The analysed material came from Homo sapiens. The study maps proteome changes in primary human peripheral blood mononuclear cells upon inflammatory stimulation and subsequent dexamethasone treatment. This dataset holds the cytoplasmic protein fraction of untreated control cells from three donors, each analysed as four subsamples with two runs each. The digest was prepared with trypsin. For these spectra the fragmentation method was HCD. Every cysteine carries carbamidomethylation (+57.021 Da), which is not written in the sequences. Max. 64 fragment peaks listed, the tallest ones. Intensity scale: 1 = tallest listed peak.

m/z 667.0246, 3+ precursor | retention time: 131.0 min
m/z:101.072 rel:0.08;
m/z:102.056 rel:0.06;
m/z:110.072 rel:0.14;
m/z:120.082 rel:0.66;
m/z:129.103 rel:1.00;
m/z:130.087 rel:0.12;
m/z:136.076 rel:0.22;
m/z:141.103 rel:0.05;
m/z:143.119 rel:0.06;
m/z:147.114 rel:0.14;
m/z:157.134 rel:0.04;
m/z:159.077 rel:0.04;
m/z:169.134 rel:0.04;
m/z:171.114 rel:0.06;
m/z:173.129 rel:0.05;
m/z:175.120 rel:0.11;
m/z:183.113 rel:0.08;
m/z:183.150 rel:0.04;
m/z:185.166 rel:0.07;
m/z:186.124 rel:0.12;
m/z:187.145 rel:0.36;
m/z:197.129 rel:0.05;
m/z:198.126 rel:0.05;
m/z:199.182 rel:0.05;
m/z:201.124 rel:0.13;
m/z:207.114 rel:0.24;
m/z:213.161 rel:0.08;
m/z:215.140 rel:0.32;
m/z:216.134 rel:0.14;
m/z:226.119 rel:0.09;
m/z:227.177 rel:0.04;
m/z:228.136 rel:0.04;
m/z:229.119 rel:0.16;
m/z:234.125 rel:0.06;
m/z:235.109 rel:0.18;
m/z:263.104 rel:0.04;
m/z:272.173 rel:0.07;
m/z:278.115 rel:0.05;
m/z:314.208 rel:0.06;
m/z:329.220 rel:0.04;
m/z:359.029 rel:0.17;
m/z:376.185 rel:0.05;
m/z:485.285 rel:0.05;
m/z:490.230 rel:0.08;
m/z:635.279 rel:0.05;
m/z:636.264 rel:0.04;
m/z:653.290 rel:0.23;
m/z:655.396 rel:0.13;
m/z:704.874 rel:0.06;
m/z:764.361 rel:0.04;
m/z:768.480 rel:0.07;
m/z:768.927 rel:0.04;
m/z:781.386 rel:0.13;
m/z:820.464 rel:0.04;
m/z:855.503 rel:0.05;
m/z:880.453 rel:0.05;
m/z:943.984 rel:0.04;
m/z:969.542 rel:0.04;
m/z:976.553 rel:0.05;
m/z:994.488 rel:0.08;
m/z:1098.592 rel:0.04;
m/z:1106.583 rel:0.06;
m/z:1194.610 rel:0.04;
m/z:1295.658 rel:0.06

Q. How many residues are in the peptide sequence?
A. 17 residues in total.

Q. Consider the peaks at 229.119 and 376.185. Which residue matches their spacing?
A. The peaks are 147.066 apart, matching phenylalanine (F) with residue mass 147.068.

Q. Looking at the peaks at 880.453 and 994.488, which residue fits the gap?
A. Observed 114.035, residue mass 114.043, matched to asparagine (N).

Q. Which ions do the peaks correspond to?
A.
129.10	y1-H2O
120.08	F immonium
653.29	y5
136.08	Y immonium
229.12	b2
147.11	y1
201.12	a2
781.39	y6
130.09	y1-NH3
490.23	y4
994.49	y8
704.87	y12^2
1295.66	y11
376.19	b3
880.45	y7
635.28	y5-H2O
1194.61	y10
636.26	y5-NH3
764.36	y6-NH3
329.22	internal-SKL
768.93	y13^2

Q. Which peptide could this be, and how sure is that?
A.
#1 IDFSKLTSLNVKYNNDK - secure